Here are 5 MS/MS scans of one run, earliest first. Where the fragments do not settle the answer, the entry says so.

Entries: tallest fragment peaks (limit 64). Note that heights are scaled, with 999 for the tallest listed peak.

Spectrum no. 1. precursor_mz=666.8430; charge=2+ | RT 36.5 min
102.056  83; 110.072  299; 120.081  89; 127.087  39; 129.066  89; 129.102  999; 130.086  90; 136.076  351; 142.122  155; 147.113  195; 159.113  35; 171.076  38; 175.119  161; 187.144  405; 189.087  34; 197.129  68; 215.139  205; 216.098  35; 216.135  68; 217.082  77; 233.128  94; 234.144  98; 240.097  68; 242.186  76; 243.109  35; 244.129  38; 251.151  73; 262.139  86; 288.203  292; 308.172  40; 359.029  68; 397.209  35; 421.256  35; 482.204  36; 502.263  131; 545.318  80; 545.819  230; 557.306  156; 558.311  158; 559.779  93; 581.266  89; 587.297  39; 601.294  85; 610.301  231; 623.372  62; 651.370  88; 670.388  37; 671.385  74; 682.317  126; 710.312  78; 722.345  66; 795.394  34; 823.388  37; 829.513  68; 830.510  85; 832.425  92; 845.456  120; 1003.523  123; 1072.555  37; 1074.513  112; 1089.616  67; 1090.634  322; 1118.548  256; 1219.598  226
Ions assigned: imm. H at 110.072, int(AG) at 129.066, y1-H2O at 129.102, y1-NH3 at 130.086, imm. Y at 136.076, y1 at 147.113, a2 at 187.144, int(TD-CO) at 189.087, b2-H2O at 197.129, b2 at 215.139, int(SAG) at 216.098, int(TD) at 217.082, y2-H2O at 244.129, int(HI) at 251.151, y2 at 262.139, int(GHI) at 308.172, int(GHIL) at 421.256, y9++ at 502.263, y10++ at 559.779, y11-H2O++ at 601.294, y11++ at 610.301, y5 at 651.370, b7 at 682.317, b8 at 795.394, y7 at 845.456, y9 at 1003.523, y10 at 1118.548, y11 at 1219.598
Peptide call: ITDSAGHILYS[Formyl]K (confidence 30%) or ITDS[Formyl]AGHILYSK (confidence 15%) or something else (confidence 55%)

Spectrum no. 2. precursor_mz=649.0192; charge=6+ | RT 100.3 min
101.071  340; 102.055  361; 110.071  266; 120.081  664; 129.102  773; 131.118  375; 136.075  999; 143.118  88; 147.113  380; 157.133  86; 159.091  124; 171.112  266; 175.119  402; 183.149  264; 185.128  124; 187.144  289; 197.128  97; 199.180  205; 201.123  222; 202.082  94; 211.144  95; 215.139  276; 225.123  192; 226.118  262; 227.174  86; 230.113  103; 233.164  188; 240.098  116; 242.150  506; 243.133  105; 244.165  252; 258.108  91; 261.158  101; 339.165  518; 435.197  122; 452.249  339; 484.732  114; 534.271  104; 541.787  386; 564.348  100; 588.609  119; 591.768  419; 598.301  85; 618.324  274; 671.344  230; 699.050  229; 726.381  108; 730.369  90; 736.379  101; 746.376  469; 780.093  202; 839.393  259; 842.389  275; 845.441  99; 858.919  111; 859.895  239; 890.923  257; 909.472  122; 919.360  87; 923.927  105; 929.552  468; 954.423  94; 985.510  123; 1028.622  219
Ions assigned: imm. Q at 101.071, imm. E at 102.055, imm. H at 110.071, y1-H2O at 129.102, imm. Y at 136.075, y1 at 147.113, b2-NH3 at 225.123, b2 at 242.150, y2 at 244.165, y10++ at 564.348, y18+++ at 699.050, b6 at 726.381, y8 at 929.552, y9 at 1028.622
Peptide call: LQQENLKPQEQLTLEPYERDHAVVVGVYRPLPK with an M+2 precursor (confidence 70%) or LQQEN[Deamidated]LKPQEQLTLEPYERDHAVVVGVYRPLPK with an M+1 precursor (confidence 5%) or something else (confidence 25%)

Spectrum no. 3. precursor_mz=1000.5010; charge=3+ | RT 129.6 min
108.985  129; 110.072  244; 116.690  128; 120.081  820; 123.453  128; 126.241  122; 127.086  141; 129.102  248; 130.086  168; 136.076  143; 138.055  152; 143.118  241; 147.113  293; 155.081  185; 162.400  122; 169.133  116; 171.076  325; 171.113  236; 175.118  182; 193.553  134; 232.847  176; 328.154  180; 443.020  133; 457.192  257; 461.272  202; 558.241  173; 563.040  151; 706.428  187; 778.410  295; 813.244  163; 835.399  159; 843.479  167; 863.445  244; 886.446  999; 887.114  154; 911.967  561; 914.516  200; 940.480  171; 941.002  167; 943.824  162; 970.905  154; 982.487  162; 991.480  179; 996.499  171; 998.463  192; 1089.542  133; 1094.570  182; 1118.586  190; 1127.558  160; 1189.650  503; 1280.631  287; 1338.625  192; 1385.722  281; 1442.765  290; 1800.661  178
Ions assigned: imm. H at 110.072, imm. F at 120.081, a2 at 143.118, b2 at 171.113, y1 at 175.118, y6 at 706.428, y15++ at 778.410, y7 at 843.479, y17++ at 863.445, y18++ at 911.967, y8 at 914.516, y19++ at 940.480, y26++ at 1280.631
Peptide call: GLDGPP[Oxidation]GPDGLQGPP[Oxidation]GPP[Oxidation]GTSSVAHGFLITR (confidence 25%) or GLDGPP[Oxidation]GPDGLQGPP[Oxidation]GP[Oxidation]PGTSSVAHGFLITR (confidence 10%) or something else (confidence 65%)

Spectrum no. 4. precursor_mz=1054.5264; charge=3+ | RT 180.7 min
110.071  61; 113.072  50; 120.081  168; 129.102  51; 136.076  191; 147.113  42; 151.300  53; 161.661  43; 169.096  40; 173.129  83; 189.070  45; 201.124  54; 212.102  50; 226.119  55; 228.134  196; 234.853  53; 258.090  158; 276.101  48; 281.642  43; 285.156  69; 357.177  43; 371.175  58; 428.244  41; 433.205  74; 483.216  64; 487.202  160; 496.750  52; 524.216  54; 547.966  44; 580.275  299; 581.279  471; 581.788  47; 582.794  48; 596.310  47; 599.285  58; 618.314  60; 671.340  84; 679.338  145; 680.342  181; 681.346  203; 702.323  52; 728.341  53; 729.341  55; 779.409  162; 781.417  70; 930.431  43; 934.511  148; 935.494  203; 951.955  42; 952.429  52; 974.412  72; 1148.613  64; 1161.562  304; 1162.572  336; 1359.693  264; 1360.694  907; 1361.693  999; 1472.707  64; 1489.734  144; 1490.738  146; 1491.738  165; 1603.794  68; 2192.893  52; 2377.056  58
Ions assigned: -
Peptide call: none found

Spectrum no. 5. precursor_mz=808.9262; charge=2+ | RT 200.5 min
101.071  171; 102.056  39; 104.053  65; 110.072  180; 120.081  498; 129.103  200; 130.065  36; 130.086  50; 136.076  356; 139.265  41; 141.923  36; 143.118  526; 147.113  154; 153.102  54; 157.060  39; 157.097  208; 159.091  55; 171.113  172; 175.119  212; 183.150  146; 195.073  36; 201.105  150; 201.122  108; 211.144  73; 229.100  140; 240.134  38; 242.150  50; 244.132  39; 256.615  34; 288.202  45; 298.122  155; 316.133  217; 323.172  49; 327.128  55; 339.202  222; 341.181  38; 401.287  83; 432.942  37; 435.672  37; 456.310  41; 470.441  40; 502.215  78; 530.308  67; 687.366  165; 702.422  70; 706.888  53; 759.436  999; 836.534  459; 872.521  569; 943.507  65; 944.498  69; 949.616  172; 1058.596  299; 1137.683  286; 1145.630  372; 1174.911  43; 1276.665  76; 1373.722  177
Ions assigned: imm. M at 104.053, a2 at 129.103, int(IG-CO) at 143.118, b2 at 157.097, imm. W at 159.091, int(IG) at 171.113, y1 at 175.119, int(PM-CO) at 201.105, int(PM) at 229.100, b3 at 244.132, y2 at 288.202, int(SPM-H2O) at 298.122, int(SPM) at 316.133, b4-H2O at 323.172, b4 at 341.181, y3 at 401.287, int(PMSW) at 502.215, y12++ at 687.366, y7 at 759.436, y8 at 872.521, y9 at 1058.596, y10 at 1145.630, y11 at 1276.665, y12 at 1373.722
Peptide call: GVSPMSWIGSVDILR (confidence 99%)

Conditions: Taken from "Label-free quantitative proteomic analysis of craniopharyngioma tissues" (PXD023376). Sample species: Homo sapiens. Sample conditions: material: tumor tissue; clinical group: adamantinomatous craniopharyngioma. The peptides come from proteins digested with trypsin. Acquisition: HCD on Q Exactive Plus.